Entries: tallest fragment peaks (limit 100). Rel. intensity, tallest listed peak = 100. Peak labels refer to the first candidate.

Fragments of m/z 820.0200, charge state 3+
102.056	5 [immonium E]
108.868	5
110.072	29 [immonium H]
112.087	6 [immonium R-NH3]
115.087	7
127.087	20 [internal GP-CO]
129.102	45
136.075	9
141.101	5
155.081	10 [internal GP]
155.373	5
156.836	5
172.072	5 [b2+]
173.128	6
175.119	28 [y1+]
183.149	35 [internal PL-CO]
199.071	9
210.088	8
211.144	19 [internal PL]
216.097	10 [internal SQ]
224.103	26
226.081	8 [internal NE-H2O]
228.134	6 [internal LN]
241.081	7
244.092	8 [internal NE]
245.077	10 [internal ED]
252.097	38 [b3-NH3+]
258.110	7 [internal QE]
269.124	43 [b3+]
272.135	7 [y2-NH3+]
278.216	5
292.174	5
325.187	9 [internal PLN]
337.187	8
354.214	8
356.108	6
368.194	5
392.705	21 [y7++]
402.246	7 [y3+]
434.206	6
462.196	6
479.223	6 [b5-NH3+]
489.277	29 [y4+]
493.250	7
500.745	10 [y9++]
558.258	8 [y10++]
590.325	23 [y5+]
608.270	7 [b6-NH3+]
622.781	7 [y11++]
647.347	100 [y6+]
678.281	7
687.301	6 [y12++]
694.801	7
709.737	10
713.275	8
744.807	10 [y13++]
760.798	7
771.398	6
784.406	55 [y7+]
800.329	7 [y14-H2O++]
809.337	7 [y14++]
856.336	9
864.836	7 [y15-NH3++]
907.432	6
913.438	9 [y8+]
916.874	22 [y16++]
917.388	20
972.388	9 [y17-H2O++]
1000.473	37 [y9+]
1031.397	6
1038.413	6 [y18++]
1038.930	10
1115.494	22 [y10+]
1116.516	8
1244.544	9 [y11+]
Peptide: NGPLNESQEDEEDSEHGTSLNR isolated at M+1
Posterior probability: 90%
Theoretical neutral mass: 2456.0324 Da
Share of listed intensity explained: 71%
Backbone bonds with an ion: 17 of 21
Neutral mass: 2457.038 Da (M+1 peak)
Residues whose order the peaks leave open: N1-G2, N5-E6, S7-Q8, L20-N21

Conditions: The sample was obtained from Homo sapiens. Sample conditions: strain: primary human umbilical vein endothelial cells (HUVEC); material: cells; extract: nuclear protein fraction; treatment: untreated control; method: Q Exactive, data-dependent label-free. Proteolysis was carried out with trypsin. Fragmented using HCD.